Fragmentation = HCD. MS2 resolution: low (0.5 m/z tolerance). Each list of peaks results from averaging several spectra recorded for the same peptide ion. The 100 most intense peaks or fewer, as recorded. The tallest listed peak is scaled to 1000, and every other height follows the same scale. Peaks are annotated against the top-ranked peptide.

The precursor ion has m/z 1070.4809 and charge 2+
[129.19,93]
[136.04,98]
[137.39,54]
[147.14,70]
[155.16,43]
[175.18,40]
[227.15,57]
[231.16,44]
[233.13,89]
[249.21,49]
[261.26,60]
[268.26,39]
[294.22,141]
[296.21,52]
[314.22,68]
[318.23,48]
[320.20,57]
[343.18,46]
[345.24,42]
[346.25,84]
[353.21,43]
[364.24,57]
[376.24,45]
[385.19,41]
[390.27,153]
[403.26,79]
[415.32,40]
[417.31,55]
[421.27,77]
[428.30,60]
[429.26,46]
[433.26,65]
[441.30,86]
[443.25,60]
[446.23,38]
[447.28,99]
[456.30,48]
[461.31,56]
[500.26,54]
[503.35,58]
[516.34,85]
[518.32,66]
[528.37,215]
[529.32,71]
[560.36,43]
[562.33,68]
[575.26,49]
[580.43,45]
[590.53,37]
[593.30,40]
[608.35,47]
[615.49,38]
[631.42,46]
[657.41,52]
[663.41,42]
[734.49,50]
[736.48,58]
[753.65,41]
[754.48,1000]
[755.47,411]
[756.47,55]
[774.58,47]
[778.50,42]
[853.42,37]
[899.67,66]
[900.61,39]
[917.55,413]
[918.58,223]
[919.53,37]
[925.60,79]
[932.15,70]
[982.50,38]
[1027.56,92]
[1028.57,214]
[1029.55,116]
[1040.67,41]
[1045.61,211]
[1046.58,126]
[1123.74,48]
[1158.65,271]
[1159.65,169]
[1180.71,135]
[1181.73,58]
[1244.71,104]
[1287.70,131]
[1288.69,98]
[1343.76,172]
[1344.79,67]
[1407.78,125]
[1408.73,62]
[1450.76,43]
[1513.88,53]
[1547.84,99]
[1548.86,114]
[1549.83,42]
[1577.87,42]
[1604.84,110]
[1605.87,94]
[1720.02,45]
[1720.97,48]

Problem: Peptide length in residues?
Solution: 18 residues long.

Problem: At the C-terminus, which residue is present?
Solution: Lysine, K.

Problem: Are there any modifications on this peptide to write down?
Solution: No modifications to list.

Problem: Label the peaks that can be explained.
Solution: y_1-H2O at 129.19, imm Y at 136.04, y_1 at 147.14, b_2-H2O at 155.16, y_2 at 294.22, b_3 at 320.20, b_4-H2O at 403.26, b_4 at 421.27, y_3 at 441.30, b_5-H2O at 518.32, y_4 at 528.37, y_4 isotope at 529.32, b_6-H2O at 575.26, b_6 at 593.30, y_5 at 657.41, y_6-H2O at 736.48, y_6 at 754.48, y_6 isotope at 755.47, y_12 2+ at 774.58, b_8 at 853.42, y_7 at 917.55, y_7 isotope at 918.58, b_9 at 982.50, y_8-H2O at 1027.56, y_8-NH3 at 1028.57, y_8-NH3 isotope at 1029.55, y_8 at 1045.61, y_8 isotope at 1046.58, y_9 at 1158.65, y_9 isotope at 1159.65, y_10 at 1287.70, y_10 isotope at 1288.69, y_11 at 1450.76, y_12 at 1547.84, y_12 isotope at 1548.86, y_13 at 1604.84, y_13 isotope at 1605.87, y_14 at 1720.02, y_14 isotope at 1720.97

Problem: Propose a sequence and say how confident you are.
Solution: GDFTDGPYEIQYPESFFK
ID confidence: 99%

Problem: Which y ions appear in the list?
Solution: y1, y2, y3, y4, y5, y6, y7, y8, y9, y10, y11, y12, y13 and y14.

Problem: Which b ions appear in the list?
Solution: b3, b4, b6, b8 and b9.